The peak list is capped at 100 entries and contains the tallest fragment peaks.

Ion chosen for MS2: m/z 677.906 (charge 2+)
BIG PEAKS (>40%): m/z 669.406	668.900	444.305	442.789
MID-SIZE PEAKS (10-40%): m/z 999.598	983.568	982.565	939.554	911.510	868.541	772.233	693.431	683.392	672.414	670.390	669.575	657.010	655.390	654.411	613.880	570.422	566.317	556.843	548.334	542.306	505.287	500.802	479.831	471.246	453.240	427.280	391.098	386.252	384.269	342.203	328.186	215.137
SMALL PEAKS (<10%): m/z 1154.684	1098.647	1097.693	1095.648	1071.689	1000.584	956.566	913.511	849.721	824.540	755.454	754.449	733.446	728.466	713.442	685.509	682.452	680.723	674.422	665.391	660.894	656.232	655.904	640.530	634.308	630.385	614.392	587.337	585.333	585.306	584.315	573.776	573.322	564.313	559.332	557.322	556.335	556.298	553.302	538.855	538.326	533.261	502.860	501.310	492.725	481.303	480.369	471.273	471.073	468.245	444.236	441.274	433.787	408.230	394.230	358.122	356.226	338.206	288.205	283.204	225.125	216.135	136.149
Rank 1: EIIDLVLDRIR [0.50]; ELIDLVLDRIR [0.50]
Neutral mass: 1353.797 Da
Labelled peaks for the first candidate: 288.205 y2, 444.305 y3, 559.332 y4, 672.414 y5, 442.789 y7 2+, 999.598 y8, 556.843 y9 2+, 471.246 b4, 911.510 b8, 427.280 y3-NH3, 542.306 y4-NH3, 654.411 y5-H2O, 655.390 y5-NH3, 433.787 y7-H2O 2+, 982.565 y8-NH3, 1095.648 y9-NH3, 548.334 y9-NH3 2+, 225.125 b2-H2O, 338.206 b3-H2O, 453.240 b4-H2O, 566.317 b5-H2O, 665.391 b6-H2O, 215.137 a2, 668.900 precursor-H2O 2+, 328.186 DLV internal, 342.203 IID internal, 441.274 IDLV internal, 669.406 precursor-H2O 2+ 13C

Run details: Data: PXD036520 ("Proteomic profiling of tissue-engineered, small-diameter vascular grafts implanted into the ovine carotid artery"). Organism(s): Ovis aries. Protease: trypsin. Which instrument? timsTOF Pro.